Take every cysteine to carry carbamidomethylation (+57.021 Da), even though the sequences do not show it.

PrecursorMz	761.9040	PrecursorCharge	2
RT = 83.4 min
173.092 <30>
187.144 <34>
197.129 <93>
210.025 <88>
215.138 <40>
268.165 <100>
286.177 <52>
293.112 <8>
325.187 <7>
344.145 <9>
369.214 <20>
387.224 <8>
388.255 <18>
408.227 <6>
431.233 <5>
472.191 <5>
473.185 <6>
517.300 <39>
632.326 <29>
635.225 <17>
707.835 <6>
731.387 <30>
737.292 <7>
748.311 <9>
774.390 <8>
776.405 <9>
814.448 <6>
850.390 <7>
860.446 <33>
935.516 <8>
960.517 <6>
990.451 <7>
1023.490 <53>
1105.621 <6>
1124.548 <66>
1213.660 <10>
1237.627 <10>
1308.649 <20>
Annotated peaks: y_3 = 388.255; y_4 = 517.300; y_5 = 632.326; y_6 = 731.387; y_7 = 860.446; y_8 = 1023.490; y_9 = 1124.548; y_10 = 1237.627; y_11 = 1308.649; b_2 = 215.138; b_3 = 286.177; b_2-H2O = 197.129; b_3-H2O = 268.165; b_7-H2O = 774.390; a_2 = 187.144; internal TA = 173.092; internal YE = 293.112; internal EVN(deam) = 344.145; internal TALT = 387.224; internal EVN(deam)E = 473.185
Call: ITALTYEVN(deam)ELQK
ID confidence: 98%
Modifications: deamidation on N9 | Chemical formula: C68H111N15O24 | Calculated monoisotopic mass: 1521.7926 Da | Error: +0.5 ppm | Explained intensity: 75% | From protein: Leucine-rich repeat-containing protein DDB_G0290503 isoform X1 (LOC106569441, A0ABM3CUI0) | Taxon: Salmo salar | Measured neutral mass: 1521.793 Da | Stretches of unproven order: I1-T2, L11-K13

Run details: This one is from Salmo salar. Sample conditions: material: blood plasma. Digestion: trypsin. Run on Q Exactive.